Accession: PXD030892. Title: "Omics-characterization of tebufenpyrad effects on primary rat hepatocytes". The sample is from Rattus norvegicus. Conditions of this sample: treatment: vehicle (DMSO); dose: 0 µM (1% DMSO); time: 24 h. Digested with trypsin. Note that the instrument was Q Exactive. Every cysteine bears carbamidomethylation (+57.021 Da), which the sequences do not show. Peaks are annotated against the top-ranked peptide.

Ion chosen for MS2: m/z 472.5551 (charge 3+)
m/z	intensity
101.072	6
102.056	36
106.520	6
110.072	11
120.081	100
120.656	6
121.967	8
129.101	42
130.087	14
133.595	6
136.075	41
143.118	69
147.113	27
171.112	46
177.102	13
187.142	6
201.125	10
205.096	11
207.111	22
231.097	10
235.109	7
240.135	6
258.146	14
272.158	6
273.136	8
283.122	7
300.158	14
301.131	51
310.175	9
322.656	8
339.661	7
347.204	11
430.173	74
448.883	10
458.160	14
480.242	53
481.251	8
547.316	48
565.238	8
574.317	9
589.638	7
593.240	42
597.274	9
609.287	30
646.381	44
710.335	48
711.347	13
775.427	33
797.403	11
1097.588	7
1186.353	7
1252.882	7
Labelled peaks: {"120.081": "imm. F", "430.173": "b3", "480.242": "y4", "301.131": "b2", "710.335": "y6", "593.240": "b4", "129.101": "y1-H2O", "136.075": "imm. Y", "102.056": "imm. E", "609.287": "y5", "147.113": "y1", "258.146": "y2-H2O", "130.087": "y1-NH3", "177.102": "internal-GF-CO", "205.096": "internal-GF", "110.072": "imm. H", "231.097": "internal-TE", "565.238": "a4", "273.136": "a2", "283.122": "b2-H2O"}
Likeliest peptide: YHEYITEGFEK
Match probability: 99%
Mods: none
Calculated monoisotopic mass: 1414.6405 Da
Mass error: +2.1 ppm
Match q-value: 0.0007
Measured neutral mass: 1414.643 Da